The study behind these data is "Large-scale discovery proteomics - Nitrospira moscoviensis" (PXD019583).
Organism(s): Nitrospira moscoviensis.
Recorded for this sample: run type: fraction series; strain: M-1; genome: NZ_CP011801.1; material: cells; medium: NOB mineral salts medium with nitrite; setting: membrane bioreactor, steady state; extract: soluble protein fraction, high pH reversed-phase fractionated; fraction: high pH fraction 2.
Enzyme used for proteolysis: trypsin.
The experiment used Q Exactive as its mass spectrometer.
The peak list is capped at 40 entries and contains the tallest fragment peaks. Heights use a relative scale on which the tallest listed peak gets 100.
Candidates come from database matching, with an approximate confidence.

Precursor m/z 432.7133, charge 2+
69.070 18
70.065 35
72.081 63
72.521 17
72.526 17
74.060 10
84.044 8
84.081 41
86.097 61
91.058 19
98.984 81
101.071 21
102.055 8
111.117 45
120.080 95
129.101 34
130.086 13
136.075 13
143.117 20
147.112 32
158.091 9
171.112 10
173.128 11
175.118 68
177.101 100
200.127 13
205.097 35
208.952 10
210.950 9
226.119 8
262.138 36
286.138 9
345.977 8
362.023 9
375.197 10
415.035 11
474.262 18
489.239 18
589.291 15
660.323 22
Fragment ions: 72.08 = immonium V, 84.04 = immonium E-H2O, 102.06 = immonium E, 120.08 = immonium F, 143.12 = int(VA-CO), 158.09 = y1-NH3, 171.11 = int(VA), 175.12 = y1, 177.10 = a2, 205.10 = b2, 286.14 = int(ADV), 375.20 = y3, 474.26 = y4, 589.29 = y5, 660.32 = y6
Potential peptides:
- GFADVAER (0.99)
Mass error: -1.9 ppm
Explained intensity: 45%
Cleavages seen: 5 of 7
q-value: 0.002
Protein match: DEAD-box ATP-dependent RNA helicase RhpA (deaD, A0A0K2GCU7)